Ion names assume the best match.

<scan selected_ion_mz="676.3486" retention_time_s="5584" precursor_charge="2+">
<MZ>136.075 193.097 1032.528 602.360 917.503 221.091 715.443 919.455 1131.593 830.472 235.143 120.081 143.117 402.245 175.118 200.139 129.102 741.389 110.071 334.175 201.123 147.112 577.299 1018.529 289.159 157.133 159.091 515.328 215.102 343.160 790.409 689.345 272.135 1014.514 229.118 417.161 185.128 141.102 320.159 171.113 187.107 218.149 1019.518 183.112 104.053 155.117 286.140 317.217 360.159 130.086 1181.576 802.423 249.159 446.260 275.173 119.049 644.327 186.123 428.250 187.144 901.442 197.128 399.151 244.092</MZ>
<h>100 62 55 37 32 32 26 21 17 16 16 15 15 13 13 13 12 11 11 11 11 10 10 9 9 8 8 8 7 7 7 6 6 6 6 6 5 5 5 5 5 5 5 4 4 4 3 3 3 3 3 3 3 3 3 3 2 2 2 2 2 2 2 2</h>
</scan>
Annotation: 104.053 -> imm(M) | 129.102 -> y1-H2O | 130.086 -> y1-NH3 | 136.075 -> imm(Y) | 143.117 -> a2 | 147.112 -> y1 | 171.113 -> b2 | 200.139 -> y2-H2O | 201.123 -> y2-NH3 | 218.149 -> y2 | 317.217 -> y3 | 334.175 -> b3 | 343.160 -> int. VEN | 360.159 -> int. VME | 428.250 -> y4-H2O | 446.260 -> y4 | 577.299 -> y5 | 790.409 -> y7 | 901.442 -> y8-H2O | 919.455 -> y8 | 1018.529 -> y9 | 1181.576 -> y10
Assignment: GLYVENVMEVAK
Match probability: 0.99
Not ruled out: -
PTMs: none | Elemental formula: C60H98N14O19S | Monoisotopic mass: 1350.6853 Da | Precursor error: -2.0 ppm | Share of listed intensity explained: 34% | Cleavages seen: 9 of 11 | From protein: ADCK (MEDL_39351, A0A8S3SXF7) | Species: Mytilus edulis

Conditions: Sample organism: Mytilus edulis. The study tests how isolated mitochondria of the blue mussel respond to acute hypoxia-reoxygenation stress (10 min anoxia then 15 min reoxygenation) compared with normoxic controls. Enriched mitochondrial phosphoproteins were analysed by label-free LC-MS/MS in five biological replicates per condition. The sample: material: digestive gland mitochondria; extract: phosphoprotein enrichment; treatment: hypoxia-reoxygenation (10 min anoxia, 15 min reoxygenation). Proteolytic enzyme: trypsin. These spectra were measured on Q Exactive.